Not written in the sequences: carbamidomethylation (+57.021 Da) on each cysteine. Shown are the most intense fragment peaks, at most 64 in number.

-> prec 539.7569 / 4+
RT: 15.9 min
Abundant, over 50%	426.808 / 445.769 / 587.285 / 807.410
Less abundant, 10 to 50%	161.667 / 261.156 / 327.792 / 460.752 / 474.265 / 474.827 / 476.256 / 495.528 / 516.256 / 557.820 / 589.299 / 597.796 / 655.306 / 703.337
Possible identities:
#1 KNDTQFNNYAQDKDVNNK, strong
Modifications: none
Elemental formula: C90H138N28O34
Mass error: +2.5 ppm
Residues whose order the peaks leave open: K1-Q5, F6-N8, A10-K13, V15-N16, N17-K18
Annotated peaks:
- 261.16: y2
- 474.27: y4
- 516.26: y9++
- 587.29: b5
- 589.30: y5
- 597.80: y10++
- 703.34: y12-NH3++

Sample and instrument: Sample conditions: organism: Plasmodium falciparum; strain: NF54; extract: streptavidin pull-down of biotinylated proteins; method: nanoLC-MS/MS Orbitrap Exploris 480 DDA positive mode. Digestion was done with trypsin. Fragmentation mode: HCD.